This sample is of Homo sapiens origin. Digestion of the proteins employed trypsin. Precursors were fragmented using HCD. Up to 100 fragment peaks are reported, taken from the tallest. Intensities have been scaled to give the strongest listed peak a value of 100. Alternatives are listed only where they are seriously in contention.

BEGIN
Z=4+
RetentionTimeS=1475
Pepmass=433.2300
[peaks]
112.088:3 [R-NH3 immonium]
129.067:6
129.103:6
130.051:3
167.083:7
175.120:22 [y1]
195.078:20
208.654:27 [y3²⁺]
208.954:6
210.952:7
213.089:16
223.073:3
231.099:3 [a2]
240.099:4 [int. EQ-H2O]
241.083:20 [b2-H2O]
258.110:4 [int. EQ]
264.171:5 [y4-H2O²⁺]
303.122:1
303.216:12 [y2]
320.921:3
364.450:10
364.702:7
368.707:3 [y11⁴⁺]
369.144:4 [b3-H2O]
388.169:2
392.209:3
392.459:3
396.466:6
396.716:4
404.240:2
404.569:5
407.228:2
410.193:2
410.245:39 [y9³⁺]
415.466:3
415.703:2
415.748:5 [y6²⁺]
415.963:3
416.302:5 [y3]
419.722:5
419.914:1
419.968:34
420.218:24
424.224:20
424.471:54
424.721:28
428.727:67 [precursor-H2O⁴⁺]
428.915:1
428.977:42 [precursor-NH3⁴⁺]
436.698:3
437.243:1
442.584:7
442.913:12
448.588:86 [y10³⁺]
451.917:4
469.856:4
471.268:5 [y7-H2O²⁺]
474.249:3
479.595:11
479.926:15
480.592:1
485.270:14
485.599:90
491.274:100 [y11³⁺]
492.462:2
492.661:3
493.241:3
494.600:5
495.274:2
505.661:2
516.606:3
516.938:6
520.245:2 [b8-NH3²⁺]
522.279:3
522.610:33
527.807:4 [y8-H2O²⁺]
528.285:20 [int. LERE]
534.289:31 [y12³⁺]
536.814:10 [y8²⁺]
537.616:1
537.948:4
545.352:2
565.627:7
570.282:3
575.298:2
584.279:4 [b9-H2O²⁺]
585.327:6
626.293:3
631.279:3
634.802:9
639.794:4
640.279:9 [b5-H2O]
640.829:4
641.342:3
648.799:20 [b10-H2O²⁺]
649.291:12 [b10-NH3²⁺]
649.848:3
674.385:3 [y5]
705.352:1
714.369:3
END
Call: EEQDRLEREELKR (high)
Molecular formula: C70H120N24O27; Calculated monoisotopic mass: 1728.8755 Da; Error: +8.9 ppm; Bond coverage: 10 of 12; From protein: MAP7 domain-containing protein 2 (MAP7D2, Q96T17); Protein positions: 426-438; Taxon: Homo sapiens